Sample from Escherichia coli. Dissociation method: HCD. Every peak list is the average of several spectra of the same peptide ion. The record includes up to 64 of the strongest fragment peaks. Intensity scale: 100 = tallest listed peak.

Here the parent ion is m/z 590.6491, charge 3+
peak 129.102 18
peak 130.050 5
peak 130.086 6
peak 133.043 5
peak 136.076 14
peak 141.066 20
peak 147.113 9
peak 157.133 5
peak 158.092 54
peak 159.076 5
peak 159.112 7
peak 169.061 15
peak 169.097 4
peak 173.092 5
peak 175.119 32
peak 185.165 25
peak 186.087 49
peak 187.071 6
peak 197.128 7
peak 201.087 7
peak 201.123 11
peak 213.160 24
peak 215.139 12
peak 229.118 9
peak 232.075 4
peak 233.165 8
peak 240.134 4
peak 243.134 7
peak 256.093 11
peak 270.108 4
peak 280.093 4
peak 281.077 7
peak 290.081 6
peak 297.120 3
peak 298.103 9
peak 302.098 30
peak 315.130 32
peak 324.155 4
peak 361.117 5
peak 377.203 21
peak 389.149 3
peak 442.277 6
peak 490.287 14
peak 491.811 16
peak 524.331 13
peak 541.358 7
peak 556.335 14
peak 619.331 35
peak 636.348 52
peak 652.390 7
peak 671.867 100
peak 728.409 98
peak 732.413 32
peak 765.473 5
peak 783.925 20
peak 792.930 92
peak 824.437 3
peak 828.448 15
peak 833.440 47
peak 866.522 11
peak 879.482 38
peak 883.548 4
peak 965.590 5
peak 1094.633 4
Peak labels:
  175.119 y1 +R
  541.358 y4 +PLR
  883.548 y7 +TLQ
  442.277 y7^2+
  491.811 y8^2+ +V
  556.335 y9^2+ +E
  636.348 y10^2+ +C(+57.02)
  671.867 y11^2+ +A
  728.409 y12^2+ +L
  792.930 y13^2+ +E
  828.448 y14^2+ +A
  186.087 b2 +NA
  315.130 b3 +E
  524.331 y4-NH3
  652.390 y5-NH3
  765.473 y6-NH3
  866.522 y7-NH3
  965.590 y8-NH3
  1094.633 y9-NH3
  783.925 y13-H2O^2+
  169.061 b2-NH3
  297.120 b3-H2O
  298.103 b3-NH3
  158.092 a2
  173.092 int(AE-CO)
  197.128 int(TL-H2O)
  201.087 int(AE)
  201.123 int(VT)
  215.139 int(TL)
  229.118 int(EV)
  232.075 int(AC(+57.02))
  243.134 int(EL)
  290.081 int(C(+57.02)E)
  361.117 int(AC(+57.02)E)
  389.149 int(C(+57.02)EV)
  133.043 imm C(cam)
First choice: NAELAC(+57.02)EVTLQPLRR (very high, 99%)
Modified residues: carbamidomethylation on C6 | Formula: C74H128N24O24S | Bond coverage: 10 of 14 | Protein's organism: Escherichia coli